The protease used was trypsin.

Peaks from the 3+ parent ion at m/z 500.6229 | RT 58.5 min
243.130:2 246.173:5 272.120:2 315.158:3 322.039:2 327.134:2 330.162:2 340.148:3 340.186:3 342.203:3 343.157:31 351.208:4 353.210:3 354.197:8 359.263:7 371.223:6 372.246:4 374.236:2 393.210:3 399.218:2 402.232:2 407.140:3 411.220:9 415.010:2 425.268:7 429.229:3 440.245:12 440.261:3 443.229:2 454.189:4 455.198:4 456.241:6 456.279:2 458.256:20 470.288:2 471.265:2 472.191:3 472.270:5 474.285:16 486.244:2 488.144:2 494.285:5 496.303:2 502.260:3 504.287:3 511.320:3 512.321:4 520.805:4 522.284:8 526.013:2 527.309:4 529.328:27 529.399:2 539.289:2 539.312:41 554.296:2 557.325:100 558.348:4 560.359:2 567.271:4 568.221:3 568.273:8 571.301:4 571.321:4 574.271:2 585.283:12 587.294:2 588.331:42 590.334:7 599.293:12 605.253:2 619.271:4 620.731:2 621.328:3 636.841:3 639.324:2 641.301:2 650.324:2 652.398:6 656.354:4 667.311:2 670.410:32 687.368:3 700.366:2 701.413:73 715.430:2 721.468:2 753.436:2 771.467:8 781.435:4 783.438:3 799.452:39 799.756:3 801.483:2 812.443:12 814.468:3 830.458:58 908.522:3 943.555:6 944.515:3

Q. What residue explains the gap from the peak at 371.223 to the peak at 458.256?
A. The separation is 87.033, consistent with serine (S) at residue mass 87.032.

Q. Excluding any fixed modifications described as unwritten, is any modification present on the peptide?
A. No, none.

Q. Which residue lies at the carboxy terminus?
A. K, lysine.

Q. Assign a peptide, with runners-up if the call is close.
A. KELSVLELNDLVK
Est. probability: 99%

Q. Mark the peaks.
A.
  557.325 b5
  701.413 y6
  830.458 y7
  588.331 y5
  539.312 b5-18
  799.452 b7
  670.410 b6
  343.157 internal LND
  529.328 a5
  458.256 b4
  474.285 y4
  440.245 b4-18
  812.443 y7-18
  354.197 b3-17
  359.263 y3
  456.241 internal LNDL
  943.555 y8
  652.398 b6-18
  371.223 b3
  472.270 y8(2+)
  781.435 b7-18
  351.208 y6(2+)
  571.301 b10(2+)
  342.203 y6-18(2+)
  353.210 b3-18
  429.229 internal ELSV
  456.279 y4-18
  243.130 internal EL
  330.162 internal ELS